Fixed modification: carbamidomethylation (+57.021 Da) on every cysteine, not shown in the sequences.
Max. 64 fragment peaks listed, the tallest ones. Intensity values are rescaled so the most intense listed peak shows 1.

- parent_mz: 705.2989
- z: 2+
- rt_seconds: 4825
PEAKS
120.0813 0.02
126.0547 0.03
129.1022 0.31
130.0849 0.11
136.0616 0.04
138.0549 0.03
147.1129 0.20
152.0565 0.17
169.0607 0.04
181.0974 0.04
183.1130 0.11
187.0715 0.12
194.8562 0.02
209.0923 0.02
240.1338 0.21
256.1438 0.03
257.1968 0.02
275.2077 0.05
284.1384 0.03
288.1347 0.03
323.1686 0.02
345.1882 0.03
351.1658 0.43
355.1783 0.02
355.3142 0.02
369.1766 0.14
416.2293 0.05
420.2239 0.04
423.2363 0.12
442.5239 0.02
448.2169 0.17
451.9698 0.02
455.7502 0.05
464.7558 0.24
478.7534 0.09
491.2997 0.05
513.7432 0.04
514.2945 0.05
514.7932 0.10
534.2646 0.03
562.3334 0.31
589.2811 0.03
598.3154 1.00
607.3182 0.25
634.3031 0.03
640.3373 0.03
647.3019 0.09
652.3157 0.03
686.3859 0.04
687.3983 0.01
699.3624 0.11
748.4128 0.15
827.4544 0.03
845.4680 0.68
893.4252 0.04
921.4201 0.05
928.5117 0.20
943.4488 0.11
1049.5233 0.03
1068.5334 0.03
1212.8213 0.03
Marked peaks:
147.1129,y1
275.2077,y2
589.2811,y4
943.4488,y7
187.0715,b2
129.1022,y1-H2O
130.0849,y1-NH3
257.1968,y2-H2O
491.2997,y4-H3PO4
562.3334,y5-H3PO4
748.4128,y6-H3PO4
845.4680,y7-H3PO4
423.2363,y7-H3PO4++
513.7432,y8-H3PO4++
169.0607,b2-H2O
369.1766,b4-H3PO4
652.3157,b6-H3PO4
355.1783,int PWA
120.0813,immonium F
Hits:
* EGVT(ph)PWAS(ph)FKK | 99%
Chemical formula: C59H90N14O22P2
Monoisotopic mass: 1408.5829 Da
Backbone bonds with an ion: 5 of 10
From protein: A-kinase anchor protein 12 (AKAP12, Q02952)
Protein positions: 605-615
Organism: Homo sapiens
Observed mass: 1408.583 Da

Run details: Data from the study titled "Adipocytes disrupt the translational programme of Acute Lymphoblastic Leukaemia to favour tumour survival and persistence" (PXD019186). Species: Homo sapiens. Nalm-6 cells isolated from co-culture, lysed in urea buffer, reduced, alkylated and trypsin digested; desalted on Oasis HLB, phosphopeptides enriched with TiO2; nanoLC (EASY-Spray C18) Q Exactive Plus, data-dependent top-15 HCD. Experimental condition: strain: Nalm-6; material: leukaemia cells isolated from co-culture; health: acute lymphoblastic leukaemia; medium: RPMI 1640 with 10% FBS; extract: phosphopeptides (TiO2 enrichment). Digestion of the proteins employed trypsin.